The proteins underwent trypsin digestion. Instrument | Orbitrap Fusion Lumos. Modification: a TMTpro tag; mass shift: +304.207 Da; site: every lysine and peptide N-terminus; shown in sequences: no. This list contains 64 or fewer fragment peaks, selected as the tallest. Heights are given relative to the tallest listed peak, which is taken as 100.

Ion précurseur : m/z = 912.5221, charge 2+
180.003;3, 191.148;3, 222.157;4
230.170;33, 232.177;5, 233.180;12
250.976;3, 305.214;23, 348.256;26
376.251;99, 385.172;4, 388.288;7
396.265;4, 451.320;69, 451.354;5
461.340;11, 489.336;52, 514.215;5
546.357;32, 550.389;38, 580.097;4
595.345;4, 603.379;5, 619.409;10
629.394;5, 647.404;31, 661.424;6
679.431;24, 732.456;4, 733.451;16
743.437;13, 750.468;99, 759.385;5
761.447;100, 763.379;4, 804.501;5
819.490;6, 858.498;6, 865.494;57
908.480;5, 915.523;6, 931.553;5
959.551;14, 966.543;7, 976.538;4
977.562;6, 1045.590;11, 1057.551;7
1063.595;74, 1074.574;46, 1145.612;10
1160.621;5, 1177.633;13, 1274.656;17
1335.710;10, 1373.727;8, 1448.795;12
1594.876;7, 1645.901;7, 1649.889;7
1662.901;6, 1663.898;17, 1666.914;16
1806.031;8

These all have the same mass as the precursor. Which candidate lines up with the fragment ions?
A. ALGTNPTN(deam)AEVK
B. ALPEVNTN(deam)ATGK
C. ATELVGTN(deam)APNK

Candidate A.

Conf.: firm
Ion assignments:
whole tag	305.214
a1	348.256
b1	376.251
internal PTN(deam)A	385.172
y1	451.320
a2	461.340
b2	489.336
internal PTN(deam)AE	514.215
b3	546.357
y2	550.389
a4	619.409
b4-H2O	629.394
b4	647.404
y3-H2O	661.424
y3	679.431
y4-H2O	732.456
a5	733.451
b5-H2O	743.437
y4	750.468
b5	761.447
b6	858.498
y5	865.494
a7	931.553
b7	959.551
y6	966.543
y7-H2O	1045.590
b8-NH3	1057.551
y7	1063.595
b8	1074.574
b9	1145.612
y8-NH3	1160.621
y8	1177.633
b10	1274.656
y10	1335.710
b11	1373.727
y11	1448.795